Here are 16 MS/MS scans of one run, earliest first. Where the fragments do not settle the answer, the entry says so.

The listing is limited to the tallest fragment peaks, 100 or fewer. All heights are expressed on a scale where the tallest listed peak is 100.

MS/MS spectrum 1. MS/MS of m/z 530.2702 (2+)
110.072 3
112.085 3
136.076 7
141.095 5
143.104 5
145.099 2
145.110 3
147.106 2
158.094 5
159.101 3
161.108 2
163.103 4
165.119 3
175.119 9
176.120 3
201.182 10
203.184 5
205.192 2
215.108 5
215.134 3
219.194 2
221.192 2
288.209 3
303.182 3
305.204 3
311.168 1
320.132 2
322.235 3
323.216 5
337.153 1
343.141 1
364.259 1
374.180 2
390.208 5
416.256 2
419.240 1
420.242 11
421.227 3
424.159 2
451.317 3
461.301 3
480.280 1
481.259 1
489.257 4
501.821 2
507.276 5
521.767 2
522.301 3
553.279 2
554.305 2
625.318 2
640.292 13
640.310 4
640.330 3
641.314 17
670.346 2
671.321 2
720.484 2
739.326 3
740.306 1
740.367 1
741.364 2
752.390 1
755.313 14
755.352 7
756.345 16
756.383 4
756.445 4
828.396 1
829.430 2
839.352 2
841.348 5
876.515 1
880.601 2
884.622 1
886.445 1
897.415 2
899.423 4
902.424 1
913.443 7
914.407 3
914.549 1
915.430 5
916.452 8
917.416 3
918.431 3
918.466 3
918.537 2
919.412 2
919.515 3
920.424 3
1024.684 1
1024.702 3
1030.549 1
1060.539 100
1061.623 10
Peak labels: 175.119 [y1], 303.182 [y3], 390.208 [y4], 553.279 [y5], 640.310 [y6], 420.242 [b1], 507.276 [b2], 670.346 [b3], 828.396 [b5], 158.094 [y1-NH3], 489.257 [b2-H2O], 521.767 [prec-NH3^2+], 136.076 [Y immonium]
Leading candidate: [+304.2054]-N[+0.9840]SYSAGR - fair

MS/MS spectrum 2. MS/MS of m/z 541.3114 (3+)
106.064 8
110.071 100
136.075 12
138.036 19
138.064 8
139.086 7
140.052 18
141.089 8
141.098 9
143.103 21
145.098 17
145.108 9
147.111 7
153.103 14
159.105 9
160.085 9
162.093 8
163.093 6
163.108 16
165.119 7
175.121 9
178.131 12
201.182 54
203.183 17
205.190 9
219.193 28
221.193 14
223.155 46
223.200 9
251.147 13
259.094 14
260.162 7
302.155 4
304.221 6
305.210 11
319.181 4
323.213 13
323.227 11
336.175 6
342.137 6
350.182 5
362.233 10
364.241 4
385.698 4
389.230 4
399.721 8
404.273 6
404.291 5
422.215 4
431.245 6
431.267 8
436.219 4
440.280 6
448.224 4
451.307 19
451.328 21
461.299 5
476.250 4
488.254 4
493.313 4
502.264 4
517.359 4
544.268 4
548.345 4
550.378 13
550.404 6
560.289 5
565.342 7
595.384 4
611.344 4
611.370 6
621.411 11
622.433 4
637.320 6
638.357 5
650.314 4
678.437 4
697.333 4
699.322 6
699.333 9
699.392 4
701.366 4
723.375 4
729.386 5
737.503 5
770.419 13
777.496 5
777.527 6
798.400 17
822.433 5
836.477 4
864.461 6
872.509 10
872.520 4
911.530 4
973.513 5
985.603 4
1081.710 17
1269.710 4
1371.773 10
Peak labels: 451.307 [y1], 550.378 [y2], 621.411 [y3], 872.520 [y6], 985.603 [y7], 493.313 [y7^2+], 1371.773 [y11], 251.147 [b2], 637.320 [b6], 864.461 [b9], 223.155 [a2], 110.071 [H immonium], 305.210 [whole tag]
Leading candidate: HITGVELGGHAVK[+304.2054] - speculative

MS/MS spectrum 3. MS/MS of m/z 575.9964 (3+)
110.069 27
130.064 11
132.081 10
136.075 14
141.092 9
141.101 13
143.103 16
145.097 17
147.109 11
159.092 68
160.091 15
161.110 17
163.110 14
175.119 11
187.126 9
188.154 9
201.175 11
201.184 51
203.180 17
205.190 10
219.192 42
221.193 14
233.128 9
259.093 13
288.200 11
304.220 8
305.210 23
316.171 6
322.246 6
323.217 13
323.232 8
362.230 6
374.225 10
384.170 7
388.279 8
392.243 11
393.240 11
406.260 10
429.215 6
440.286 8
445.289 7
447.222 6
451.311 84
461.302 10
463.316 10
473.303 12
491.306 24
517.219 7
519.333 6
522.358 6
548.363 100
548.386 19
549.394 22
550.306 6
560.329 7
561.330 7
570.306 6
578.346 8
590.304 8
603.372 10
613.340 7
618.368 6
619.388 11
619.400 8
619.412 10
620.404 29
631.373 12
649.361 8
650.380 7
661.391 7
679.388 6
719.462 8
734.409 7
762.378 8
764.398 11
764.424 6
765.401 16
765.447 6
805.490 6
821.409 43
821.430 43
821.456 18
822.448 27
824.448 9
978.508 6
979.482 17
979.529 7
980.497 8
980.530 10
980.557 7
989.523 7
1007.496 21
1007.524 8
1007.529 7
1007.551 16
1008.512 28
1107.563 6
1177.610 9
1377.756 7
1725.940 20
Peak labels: 451.311 [y1], 548.363 [y2], 619.412 [y3], 392.243 [b1], 491.306 [b2], 578.346 [b3], 764.398 [b5], 821.430 [b6], 1007.496 [b7], 1177.610 [b9], 473.303 [b2-H2O], 560.329 [b3-H2O], 631.373 [b4-H2O], 463.316 [a2], 159.092 [W immonium], 305.210 [whole tag], 561.330 [b3-H2O M+1], 765.401 [b5 M+1]
Leading candidate: [+304.2054]-SVSADGWVAPK[+304.2054] with an M+1 precursor - firm
Bond coverage: 9 of 10
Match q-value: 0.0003

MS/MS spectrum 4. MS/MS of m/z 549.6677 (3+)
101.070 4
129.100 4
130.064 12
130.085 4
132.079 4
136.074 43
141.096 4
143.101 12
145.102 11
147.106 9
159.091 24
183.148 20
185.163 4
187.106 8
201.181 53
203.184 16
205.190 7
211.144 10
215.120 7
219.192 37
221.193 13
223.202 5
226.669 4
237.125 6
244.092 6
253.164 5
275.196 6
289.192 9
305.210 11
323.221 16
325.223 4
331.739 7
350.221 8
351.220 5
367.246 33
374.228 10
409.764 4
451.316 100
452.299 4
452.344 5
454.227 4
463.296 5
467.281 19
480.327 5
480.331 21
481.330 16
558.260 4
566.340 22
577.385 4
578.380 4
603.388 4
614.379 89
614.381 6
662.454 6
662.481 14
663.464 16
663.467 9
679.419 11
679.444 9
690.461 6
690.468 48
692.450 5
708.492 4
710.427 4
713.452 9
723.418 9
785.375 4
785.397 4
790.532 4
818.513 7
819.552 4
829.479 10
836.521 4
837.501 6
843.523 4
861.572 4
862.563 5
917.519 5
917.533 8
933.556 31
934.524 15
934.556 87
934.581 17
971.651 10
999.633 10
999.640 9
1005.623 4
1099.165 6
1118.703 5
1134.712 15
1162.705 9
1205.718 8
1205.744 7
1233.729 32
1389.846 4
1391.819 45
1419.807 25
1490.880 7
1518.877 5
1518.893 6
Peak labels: none made
Leading candidate: none found

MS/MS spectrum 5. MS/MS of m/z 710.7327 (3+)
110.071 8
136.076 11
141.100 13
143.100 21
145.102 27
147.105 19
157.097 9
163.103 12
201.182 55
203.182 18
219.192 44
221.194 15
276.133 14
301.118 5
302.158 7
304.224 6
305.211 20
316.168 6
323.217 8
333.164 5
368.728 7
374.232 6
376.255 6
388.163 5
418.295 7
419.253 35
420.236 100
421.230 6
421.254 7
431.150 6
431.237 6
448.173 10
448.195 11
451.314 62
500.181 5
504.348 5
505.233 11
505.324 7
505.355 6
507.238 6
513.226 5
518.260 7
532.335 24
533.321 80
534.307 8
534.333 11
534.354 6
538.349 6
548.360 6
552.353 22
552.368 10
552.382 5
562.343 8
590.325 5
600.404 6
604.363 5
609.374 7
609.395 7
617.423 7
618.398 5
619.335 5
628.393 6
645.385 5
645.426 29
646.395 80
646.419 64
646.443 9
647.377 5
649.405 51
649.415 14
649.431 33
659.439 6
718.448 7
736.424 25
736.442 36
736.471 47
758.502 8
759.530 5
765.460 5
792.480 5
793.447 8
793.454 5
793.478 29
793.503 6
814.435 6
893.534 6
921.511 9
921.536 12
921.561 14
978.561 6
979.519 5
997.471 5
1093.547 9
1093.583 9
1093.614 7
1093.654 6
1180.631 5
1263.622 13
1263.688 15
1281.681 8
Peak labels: 451.314 [y1], 552.368 [y2], 649.415 [y3], 736.442 [y4], 368.728 [y4^2+], 420.236 [b1], 533.321 [b2], 646.419 [b3], 793.478 [b4], 921.536 [b5], 978.561 [b6], 1093.583 [b7], 1180.631 [b8], 1281.681 [b9], 534.354 [y2-H2O], 718.448 [y4-H2O], 628.393 [b3-H2O], 505.324 [a2], 305.211 [whole tag]
Leading candidate: [+304.2054]-N[+0.9840]LIFQGDSTISPTK[+304.2054] - good
Bond coverage: 13 of 13

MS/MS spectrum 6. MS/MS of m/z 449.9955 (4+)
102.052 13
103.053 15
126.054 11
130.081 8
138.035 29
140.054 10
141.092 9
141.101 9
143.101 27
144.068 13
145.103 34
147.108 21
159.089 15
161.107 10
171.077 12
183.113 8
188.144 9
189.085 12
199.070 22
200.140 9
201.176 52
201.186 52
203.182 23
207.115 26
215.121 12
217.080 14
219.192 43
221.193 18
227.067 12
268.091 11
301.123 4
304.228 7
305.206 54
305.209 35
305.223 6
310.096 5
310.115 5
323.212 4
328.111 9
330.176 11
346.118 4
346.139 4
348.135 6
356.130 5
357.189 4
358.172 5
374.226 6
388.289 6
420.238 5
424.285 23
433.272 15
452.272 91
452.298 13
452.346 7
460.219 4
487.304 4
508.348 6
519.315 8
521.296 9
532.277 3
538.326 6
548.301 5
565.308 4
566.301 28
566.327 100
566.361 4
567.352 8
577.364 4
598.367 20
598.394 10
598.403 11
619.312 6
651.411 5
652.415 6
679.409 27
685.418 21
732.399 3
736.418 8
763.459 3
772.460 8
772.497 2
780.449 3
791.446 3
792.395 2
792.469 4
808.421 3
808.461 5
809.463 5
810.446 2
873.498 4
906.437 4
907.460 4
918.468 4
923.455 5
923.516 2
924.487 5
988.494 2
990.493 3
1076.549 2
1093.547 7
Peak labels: 598.394 [y2], 685.418 [y3], 772.460 [y4], 873.498 [y5], 452.272 [b1], 566.327 [b2], 679.409 [b3], 808.461 [b4], 906.437 [b5-NH3], 1093.547 [b7-H2O], 424.285 [a1], 538.326 [a2], 651.411 [a3], 652.415 [a3 M+1], 809.463 [b4 M+1]
Leading candidate: [+304.2054]-FNLEDTSSFK[+304.2054] with an M+1 precursor - firm
Bond coverage: 8 of 9
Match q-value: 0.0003

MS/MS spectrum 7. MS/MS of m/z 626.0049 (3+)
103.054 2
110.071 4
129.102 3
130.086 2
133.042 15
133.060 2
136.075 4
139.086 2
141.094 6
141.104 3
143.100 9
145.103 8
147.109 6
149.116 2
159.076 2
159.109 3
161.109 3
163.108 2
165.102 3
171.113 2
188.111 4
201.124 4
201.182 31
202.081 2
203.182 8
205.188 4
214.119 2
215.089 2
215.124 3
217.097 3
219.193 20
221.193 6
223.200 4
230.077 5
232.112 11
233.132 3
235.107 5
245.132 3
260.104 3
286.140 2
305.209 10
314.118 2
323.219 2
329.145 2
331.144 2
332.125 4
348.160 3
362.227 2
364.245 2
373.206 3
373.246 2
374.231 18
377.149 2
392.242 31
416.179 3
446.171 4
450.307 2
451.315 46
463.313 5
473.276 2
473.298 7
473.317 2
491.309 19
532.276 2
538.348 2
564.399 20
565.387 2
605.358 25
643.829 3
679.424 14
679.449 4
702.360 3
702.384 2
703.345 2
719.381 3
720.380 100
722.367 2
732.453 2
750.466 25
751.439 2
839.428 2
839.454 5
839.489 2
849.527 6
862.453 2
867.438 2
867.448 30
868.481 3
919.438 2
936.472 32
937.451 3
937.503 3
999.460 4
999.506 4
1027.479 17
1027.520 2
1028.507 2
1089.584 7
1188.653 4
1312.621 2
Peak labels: 451.315 [y1], 564.399 [y2], 679.424 [y3], 750.466 [y4], 849.527 [y5], 392.242 [b1], 491.309 [b2], 605.358 [b3], 720.380 [b4], 867.448 [b5], 1027.479 [b6], 1312.621 [b9], 732.453 [y4-H2O], 473.298 [b2-H2O], 702.360 [b4-H2O], 703.345 [b4-NH3], 364.245 [a1], 463.313 [a2], 839.454 [a5], 171.113 [int VA], 202.081 [int ND-CO], 214.119 [int VN], 230.077 [int ND], 232.112 [int C[+57.0215]V-CO], 260.104 [int C[+57.0215]V], 286.140 [int VAD], 329.145 [int VND], 331.144 [int C[+57.0215]VA], 446.171 [int C[+57.0215]VAD], 133.042 [C(cam) immonium], 305.209 [whole tag]
Leading candidate: [+304.2054]-SVNDFC[+57.0215]VADLK[+304.2054] - firm
Bond coverage: 10 of 10
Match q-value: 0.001

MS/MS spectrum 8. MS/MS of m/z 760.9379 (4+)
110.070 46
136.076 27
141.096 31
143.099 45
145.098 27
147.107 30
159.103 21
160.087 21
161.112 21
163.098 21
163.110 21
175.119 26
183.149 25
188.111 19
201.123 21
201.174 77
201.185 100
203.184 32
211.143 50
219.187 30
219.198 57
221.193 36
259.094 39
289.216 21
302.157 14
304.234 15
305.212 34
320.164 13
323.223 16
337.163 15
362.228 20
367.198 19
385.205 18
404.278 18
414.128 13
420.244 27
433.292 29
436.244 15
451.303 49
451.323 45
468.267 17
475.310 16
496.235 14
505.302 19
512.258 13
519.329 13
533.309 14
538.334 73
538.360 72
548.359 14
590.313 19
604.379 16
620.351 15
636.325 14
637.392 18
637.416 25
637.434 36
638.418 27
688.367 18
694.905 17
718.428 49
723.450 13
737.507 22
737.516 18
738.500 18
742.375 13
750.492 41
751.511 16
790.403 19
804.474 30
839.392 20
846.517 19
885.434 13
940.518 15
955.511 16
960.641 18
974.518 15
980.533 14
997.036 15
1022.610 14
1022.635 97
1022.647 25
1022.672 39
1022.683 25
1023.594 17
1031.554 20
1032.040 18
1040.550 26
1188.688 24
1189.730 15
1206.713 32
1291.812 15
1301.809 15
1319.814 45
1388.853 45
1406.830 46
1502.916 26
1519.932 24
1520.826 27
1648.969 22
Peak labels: 451.323 [y1], 538.360 [y2], 637.416 [y3], 750.492 [y4], 960.641 [y6], 1520.826 [y11], 737.516 [b1], 1022.647 [b4], 1206.713 [b6], 1319.814 [b7], 1406.830 [b8], 1519.932 [b9], 1648.969 [b10], 997.036 [b13^2+], 1040.550 [b14^2+], 1301.809 [b7-H2O], 1388.853 [b8-H2O], 1502.916 [b9-NH3], 1031.554 [b14-H2O^2+], 1032.040 [b14-NH3^2+], 1291.812 [a7], 385.205 [int PSLS], 305.212 [whole tag], 638.418 [y3 M+1]
Leading candidate: [+304.2054]-K[+304.2054]LGDPSLSLEDDNSPIIVSK[+304.2054] with an M+1 precursor - firm
Bond coverage: 13 of 19
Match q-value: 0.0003

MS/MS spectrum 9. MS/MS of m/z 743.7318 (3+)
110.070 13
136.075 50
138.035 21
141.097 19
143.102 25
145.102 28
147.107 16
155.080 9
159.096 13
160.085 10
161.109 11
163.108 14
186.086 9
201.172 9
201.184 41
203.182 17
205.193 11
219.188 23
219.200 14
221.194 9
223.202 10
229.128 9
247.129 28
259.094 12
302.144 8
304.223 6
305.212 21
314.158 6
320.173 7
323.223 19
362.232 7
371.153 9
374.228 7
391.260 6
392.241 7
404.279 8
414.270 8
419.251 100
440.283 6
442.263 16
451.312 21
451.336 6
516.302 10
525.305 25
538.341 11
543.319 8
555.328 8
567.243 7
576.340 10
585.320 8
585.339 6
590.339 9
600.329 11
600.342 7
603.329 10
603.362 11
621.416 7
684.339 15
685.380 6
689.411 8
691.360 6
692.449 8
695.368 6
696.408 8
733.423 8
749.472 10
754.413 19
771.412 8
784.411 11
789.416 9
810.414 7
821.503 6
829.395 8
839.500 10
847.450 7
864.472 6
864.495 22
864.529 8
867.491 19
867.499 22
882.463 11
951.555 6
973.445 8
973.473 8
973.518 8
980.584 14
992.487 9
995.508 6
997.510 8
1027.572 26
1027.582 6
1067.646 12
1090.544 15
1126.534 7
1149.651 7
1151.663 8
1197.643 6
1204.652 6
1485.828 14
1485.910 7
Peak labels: 621.416 [y3], 692.449 [y4], 749.472 [y5], 864.495 [y6], 1027.572 [y7], 419.251 [b1], 516.302 [b2], 603.329 [b3], 789.416 [b4], 585.320 [b3-H2O], 771.412 [b4-H2O], 973.473 [b6-NH3], 391.260 [a1], 186.086 [int GAG], 136.075 [Y immonium]
Leading candidate: [+304.2054]-NPSWNSVLYN[+0.9840]GAGK[+304.2054]I - good
Bond coverage: 9 of 14
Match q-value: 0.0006

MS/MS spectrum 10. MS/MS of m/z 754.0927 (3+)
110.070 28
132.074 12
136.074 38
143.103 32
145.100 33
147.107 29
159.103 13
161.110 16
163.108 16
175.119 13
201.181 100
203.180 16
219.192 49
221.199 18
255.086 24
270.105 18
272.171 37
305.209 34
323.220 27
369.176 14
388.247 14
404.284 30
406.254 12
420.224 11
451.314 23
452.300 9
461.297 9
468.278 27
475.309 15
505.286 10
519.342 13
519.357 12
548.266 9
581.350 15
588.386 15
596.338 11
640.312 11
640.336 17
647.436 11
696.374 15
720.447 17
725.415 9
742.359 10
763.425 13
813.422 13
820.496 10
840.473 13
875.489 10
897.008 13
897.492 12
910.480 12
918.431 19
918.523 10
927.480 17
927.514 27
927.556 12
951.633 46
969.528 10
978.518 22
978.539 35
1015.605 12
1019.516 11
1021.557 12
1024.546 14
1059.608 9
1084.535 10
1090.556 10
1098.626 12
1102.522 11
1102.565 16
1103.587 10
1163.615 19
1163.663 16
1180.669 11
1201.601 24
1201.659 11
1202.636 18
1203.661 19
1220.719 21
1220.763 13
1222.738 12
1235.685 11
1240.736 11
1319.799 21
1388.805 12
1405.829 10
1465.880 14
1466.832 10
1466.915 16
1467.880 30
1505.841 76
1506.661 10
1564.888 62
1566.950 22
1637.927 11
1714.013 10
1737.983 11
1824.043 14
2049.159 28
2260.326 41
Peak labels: none made
Leading candidate: unknown

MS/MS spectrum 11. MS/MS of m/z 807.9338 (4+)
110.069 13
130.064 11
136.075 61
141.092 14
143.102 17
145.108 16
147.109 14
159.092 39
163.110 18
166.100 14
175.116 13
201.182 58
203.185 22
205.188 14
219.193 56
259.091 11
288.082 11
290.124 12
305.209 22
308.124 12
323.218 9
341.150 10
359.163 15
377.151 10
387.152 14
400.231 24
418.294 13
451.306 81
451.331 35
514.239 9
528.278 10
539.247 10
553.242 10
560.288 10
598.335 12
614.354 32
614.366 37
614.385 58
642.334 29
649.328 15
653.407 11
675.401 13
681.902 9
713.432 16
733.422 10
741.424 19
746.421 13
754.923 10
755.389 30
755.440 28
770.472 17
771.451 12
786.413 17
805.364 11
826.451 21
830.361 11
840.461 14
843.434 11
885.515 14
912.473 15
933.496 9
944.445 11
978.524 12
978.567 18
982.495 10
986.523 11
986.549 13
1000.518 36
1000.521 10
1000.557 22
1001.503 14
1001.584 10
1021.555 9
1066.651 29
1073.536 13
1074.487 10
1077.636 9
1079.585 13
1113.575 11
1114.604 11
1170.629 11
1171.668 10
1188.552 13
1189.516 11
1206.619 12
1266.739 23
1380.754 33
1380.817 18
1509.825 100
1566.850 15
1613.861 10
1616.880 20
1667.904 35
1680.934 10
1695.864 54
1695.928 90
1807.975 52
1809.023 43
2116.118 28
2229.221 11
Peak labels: 614.385 [y2], 770.472 [y4], 885.515 [y5], 1000.521 [y6], 1170.629 [y8], 1066.651 [b4], 1266.739 [b6], 1380.817 [b7], 1509.825 [b8], 1695.928 [b9], 1809.023 [b10], 986.523 [b11^2+], 2116.118 [b13], 2229.221 [b14], 1073.536 [y16-NH3^2+], 681.902 [b7-H2O^2+], 746.421 [b8-H2O^2+], 1021.555 [b12-NH3^2+], 288.082 [int N[+0.9840]N[+0.9840]G], 308.124 [int YSG], 387.152 [int N[+0.9840]N[+0.9840]GV], 136.075 [Y immonium], 159.092 [W immonium]
Leading candidate: [+304.2054]-TK[+304.2054]IDEANEWIYSGIN[+0.9840]N[+0.9840]GVYK[+304.2054] - good
Bond coverage: 13 of 19
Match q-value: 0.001

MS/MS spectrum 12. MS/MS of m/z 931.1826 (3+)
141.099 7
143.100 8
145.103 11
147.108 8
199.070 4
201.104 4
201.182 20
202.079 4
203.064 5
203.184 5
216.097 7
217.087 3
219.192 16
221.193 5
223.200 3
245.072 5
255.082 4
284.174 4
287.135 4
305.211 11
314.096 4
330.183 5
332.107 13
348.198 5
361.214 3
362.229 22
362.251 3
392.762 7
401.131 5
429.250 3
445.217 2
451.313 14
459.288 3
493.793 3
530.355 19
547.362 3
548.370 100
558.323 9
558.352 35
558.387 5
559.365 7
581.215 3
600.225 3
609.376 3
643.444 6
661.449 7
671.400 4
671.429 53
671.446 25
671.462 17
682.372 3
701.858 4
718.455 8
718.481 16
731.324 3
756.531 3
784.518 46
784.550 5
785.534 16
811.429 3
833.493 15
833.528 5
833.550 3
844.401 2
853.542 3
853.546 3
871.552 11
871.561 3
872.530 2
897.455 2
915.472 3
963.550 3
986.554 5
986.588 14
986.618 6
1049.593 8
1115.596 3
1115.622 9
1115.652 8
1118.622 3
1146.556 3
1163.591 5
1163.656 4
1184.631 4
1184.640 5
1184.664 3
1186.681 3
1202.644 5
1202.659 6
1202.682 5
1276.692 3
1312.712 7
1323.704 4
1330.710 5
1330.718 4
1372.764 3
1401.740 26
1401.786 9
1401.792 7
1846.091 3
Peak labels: 451.313 [y1], 548.370 [y2], 661.449 [y3], 718.481 [y4], 833.493 [y5], 1049.593 [y7], 1276.692 [y9], 362.229 [b1], 459.288 [b2], 558.352 [b3], 671.446 [b4], 784.518 [b5], 871.552 [b6], 986.588 [b7], 1115.622 [b8], 1202.659 [b9], 1330.718 [b10], 1401.740 [b11], 643.444 [y3-H2O], 1372.764 [y10-NH3], 853.546 [b6-H2O], 1184.640 [b9-H2O], 1312.712 [b10-H2O], 530.355 [a3], 756.531 [a5], 203.064 [int SD], 216.097 [int SQ], 287.135 [int SQA], 314.096 [int SDE-H2O], 332.107 [int SDE], 305.211 [whole tag]
Leading candidate: [+304.2054]-GPVLLSDESQALLNSEN[+0.9840]GLPK[+304.2054] with an M+1 precursor - good
Bond coverage: 18 of 20

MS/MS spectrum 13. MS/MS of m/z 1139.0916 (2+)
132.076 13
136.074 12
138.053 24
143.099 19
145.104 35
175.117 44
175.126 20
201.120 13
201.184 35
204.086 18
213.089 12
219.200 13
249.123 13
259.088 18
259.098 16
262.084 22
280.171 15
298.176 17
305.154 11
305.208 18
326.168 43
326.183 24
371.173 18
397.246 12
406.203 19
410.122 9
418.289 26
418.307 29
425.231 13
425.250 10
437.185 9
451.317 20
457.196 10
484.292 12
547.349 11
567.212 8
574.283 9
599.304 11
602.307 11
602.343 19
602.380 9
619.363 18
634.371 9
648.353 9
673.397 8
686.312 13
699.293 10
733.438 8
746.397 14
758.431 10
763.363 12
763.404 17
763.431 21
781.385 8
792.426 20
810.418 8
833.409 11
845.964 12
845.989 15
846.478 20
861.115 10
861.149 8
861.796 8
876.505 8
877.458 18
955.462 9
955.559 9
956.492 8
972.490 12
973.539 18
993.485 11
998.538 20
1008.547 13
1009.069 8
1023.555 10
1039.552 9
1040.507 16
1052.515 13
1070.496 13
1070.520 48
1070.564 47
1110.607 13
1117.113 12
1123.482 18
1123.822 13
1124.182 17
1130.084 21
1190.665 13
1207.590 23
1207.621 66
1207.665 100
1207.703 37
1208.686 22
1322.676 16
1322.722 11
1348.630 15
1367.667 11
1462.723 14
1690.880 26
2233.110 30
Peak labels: 175.117 [y1], 619.363 [y5], 763.404 [y7], 876.505 [y8], 1023.555 [y9], 1110.607 [y10], 1207.665 [y11], 1322.676 [y12], 845.964 [y15^2+], 1008.547 [y18^2+], 262.084 [b2], 686.312 [b6], 1070.520 [b9], 406.203 [y3-NH3], 746.397 [y7-NH3], 781.385 [b7-H2O], 1052.515 [b9-H2O], 1130.084 [prec-H2O^2+], 298.176 [int PVT], 326.168 [int PLD], 371.173 [int C[+57.0215]PL]
Leading candidate: TC[+57.0215]PLDVIRDPSFIGSPVTFR - firm
Bond coverage: 11 of 19
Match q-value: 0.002

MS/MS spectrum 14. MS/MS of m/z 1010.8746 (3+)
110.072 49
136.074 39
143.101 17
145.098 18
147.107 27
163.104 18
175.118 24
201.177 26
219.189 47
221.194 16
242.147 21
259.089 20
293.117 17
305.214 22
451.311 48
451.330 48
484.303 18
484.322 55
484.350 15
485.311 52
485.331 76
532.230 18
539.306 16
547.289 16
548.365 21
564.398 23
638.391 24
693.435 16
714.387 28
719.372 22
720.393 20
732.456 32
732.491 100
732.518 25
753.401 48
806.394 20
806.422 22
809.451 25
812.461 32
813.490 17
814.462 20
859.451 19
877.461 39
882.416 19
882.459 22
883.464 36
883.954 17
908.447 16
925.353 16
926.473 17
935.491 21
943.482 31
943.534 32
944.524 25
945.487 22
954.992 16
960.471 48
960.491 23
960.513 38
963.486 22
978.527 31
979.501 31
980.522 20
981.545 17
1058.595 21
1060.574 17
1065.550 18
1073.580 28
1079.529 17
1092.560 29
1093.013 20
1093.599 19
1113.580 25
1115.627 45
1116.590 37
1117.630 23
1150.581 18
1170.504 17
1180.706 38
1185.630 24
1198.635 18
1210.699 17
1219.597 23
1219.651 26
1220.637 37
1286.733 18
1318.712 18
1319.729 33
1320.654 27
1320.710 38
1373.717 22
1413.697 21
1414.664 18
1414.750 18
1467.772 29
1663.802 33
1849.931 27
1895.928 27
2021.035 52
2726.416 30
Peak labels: 451.311 [y1], 564.398 [y2], 732.491 [y4], 1180.706 [y8], 539.306 [b2], 638.391 [b3], 753.401 [b4], 882.459 [b5], 979.501 [b6], 1413.697 [b10], 1663.802 [b12], 1849.931 [b13], 1093.013 [b16^2+], 981.545 [y14-H2O^2+], 110.072 [H immonium], 305.214 [whole tag], 883.464 [b5 M+1]
Leading candidate: [+304.2054]-SFVDEPAFTDLHWGMFIPAIK[+304.2054] with an M+1 precursor - firm
Bond coverage: 12 of 20
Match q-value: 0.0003

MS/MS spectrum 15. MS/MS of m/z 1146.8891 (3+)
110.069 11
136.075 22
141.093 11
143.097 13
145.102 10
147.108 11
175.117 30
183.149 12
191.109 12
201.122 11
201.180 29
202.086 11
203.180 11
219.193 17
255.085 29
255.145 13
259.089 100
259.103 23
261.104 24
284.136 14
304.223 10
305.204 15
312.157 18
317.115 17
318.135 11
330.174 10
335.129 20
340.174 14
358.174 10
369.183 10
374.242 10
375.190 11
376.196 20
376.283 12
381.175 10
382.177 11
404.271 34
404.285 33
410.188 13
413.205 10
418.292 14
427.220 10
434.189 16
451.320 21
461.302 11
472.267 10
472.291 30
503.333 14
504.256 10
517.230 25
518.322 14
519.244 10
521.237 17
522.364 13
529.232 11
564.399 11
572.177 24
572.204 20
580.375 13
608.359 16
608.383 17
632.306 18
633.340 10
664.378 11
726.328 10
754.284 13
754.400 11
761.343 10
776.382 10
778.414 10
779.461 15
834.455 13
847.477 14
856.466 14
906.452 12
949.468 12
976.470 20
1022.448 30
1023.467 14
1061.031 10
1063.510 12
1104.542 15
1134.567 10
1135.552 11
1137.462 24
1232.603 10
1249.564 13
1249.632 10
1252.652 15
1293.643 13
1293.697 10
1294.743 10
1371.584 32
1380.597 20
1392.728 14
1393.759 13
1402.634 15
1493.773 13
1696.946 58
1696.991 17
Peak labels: 175.117 [y1], 518.322 [y4], 633.340 [y5], 976.470 [y9], 1063.510 [y10], 1134.567 [y11], 1249.564 [y12], 1380.597 [y13], 1402.634 [b10], 847.477 [b5-H2O]
Leading candidate: [+304.2054]-QMVTTFGMSDIGPWSLMDASAQSGDVIMR with an M+3 precursor - fair

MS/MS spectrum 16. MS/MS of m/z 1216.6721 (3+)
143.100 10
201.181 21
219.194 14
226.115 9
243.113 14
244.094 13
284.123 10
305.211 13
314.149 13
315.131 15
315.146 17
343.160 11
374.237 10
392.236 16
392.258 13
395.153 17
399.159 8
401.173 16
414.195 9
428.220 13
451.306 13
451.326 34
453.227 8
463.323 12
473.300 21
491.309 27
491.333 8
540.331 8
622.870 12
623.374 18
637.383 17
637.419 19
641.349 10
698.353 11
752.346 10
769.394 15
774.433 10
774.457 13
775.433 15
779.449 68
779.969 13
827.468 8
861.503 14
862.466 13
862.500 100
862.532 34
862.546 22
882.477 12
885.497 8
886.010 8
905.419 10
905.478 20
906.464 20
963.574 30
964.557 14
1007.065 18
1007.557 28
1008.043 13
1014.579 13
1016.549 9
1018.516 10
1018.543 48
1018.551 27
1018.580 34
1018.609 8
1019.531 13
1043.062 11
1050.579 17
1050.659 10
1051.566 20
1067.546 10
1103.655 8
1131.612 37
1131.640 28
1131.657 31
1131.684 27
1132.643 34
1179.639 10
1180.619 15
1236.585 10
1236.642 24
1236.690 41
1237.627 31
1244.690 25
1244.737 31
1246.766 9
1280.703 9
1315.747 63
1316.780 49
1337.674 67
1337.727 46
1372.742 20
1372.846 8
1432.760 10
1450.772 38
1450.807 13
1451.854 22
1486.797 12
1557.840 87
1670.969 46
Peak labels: 451.326 [y1], 862.500 [y4], 963.574 [y5], 1050.579 [y6], 1179.639 [y7], 1236.642 [y8], 1337.674 [y9], 1450.772 [y10], 882.477 [y13^2+], 491.309 [b2], 774.433 [b5], 905.478 [b6], 1018.551 [b7], 1131.640 [b8], 1244.737 [b9], 1315.747 [b10], 1486.797 [b12], 1557.840 [b13], 1670.969 [b14], 1432.760 [y10-H2O], 473.300 [b2-H2O], 463.323 [a2], 284.123 [int PAD], 315.131 [int NEA], 343.160 [int VNE], 414.195 [int VNEA], 305.211 [whole tag], 775.433 [b5 M+1], 1132.643 [b8 M+1]
Leading candidate: [+304.2054]-SVPADMLILAGNAIVNEAILTGESTPQWK[+304.2054] with an M+1 precursor - tentative; alternatively [+304.2054]-SVPADMLILAGNAIVN[+0.9840]EAILTGESTPQWK[+304.2054] - speculative

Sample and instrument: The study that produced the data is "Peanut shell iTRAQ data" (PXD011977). Derived from Arachis hypogaea. Sample conditions: run type: fraction series; material: shell; extract: high-pH reversed-phase peptide fraction; itraq channels: mixed treatment conditions. Cleavage enzyme: trypsin. MS/MS acquired on TripleTOF 5600.